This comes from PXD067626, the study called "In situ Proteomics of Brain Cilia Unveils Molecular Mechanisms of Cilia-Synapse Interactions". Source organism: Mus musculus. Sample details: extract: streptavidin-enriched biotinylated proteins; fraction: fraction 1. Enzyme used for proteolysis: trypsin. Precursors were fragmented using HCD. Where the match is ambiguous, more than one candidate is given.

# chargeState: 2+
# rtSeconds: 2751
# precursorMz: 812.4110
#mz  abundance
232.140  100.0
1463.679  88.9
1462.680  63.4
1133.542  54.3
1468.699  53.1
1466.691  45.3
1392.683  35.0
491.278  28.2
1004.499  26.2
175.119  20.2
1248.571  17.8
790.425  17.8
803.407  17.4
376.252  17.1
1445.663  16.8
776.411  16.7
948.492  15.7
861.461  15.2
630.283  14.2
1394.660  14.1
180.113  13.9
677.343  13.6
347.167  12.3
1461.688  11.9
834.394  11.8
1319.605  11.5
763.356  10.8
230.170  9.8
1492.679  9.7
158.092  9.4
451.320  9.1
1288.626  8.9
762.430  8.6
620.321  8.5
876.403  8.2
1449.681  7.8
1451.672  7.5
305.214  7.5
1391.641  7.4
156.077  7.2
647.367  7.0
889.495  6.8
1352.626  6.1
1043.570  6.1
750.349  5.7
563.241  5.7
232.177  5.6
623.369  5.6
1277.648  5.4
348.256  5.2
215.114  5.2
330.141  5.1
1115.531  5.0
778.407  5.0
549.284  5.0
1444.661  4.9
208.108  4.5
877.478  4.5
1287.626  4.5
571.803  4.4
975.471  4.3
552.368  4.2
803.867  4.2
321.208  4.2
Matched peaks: 158.092 is y1-NH3 | 175.119 is y1 | 215.114 is y2-NH3 | 232.140 is y2 | 305.214 is whole tag | 330.141 is y3-NH3 | 347.167 is y3 | 348.256 is a1 | 376.252 is b1 | 491.278 is b2 | 563.241 is y5 | 620.321 is b3 | 677.343 is b4 | 762.430 is a5 | 763.356 is y7 | 790.425 is b5 | 803.407 is precursor-H2O^2 | 834.394 is y8 | 861.461 is b6 | 948.492 is b7 | 1004.499 is y10 | 1043.570 is b8-H2O | 1115.531 is y11-H2O | 1133.542 is y11 | 1248.571 is y12 | 1277.648 is b10 | 1392.683 is b11
Likeliest peptide: [+304.2071]-ADEGLASLSEDGR - high, 99%
Modifications: a TMTpro tag on the N-terminus | Chemical formula: C60[13C]7H111N17[15N]2O27 | Calculated mass: 1622.8072 Da | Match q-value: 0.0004 | Source protein: Gamma-secretase subunit APH-1A (Aph1a, Q8BVF7) | Location: 97-109